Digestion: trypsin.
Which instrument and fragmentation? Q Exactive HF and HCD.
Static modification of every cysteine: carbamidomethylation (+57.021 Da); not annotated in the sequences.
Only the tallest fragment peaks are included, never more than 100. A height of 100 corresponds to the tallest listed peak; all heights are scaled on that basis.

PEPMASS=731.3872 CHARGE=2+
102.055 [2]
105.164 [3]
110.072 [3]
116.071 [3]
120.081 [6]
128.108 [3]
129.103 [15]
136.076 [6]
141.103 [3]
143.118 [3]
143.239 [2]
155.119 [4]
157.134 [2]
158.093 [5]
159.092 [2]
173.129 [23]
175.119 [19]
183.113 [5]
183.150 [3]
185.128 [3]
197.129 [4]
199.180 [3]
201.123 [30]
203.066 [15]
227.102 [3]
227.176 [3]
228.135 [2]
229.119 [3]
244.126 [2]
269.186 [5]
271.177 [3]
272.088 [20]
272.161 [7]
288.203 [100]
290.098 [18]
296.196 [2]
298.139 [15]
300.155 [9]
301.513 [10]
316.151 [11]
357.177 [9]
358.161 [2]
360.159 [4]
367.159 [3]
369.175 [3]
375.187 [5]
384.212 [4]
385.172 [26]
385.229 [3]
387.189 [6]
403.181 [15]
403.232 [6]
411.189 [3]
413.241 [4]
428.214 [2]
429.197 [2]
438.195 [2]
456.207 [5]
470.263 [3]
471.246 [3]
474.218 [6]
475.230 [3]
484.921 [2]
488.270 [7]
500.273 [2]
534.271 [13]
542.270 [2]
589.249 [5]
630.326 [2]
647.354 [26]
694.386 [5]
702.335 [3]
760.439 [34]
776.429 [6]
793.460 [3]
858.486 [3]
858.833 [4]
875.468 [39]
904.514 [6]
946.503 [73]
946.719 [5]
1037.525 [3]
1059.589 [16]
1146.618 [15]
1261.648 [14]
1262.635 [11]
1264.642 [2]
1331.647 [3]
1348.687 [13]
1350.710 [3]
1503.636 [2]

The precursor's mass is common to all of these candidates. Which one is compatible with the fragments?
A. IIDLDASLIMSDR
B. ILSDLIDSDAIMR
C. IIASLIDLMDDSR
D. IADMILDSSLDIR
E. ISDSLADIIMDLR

ISDSLADIIMDLR, choice E. In terms of matched b and y ions, the counts are 3 for A, 3 for B, 3 for C, 6 for D and 16 for E.

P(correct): 99%
Fragment matches: 157.134 is int LA-CO; 158.093 is y1-NH3; 173.129 is a2; 175.119 is y1; 183.113 is b2-H2O; 185.128 is int LA; 199.180 is int II-CO; 201.123 is b2; 203.066 is int SD; 227.176 is int II; 229.119 is int DI; 271.177 is y2-NH3; 272.088 is int SDS-H2O; 272.161 is int SLA; 288.203 is y2; 290.098 is int SDS; 298.139 is b3-H2O; 300.155 is int LAD; 316.151 is b3; 360.159 is int IMD; 375.187 is a4; 385.172 is b4-H2O; 387.189 is int DSLA; 403.181 is b4; 403.232 is y3; 413.241 is int LADI; 534.271 is y4; 630.326 is y5-NH3; 647.354 is y5; 702.335 is b7; 760.439 is y6; 875.468 is y7; 946.503 is y8; 1059.589 is y9; 1146.618 is y10; 1261.648 is y11; 1331.647 is y12-NH3; 1348.687 is y12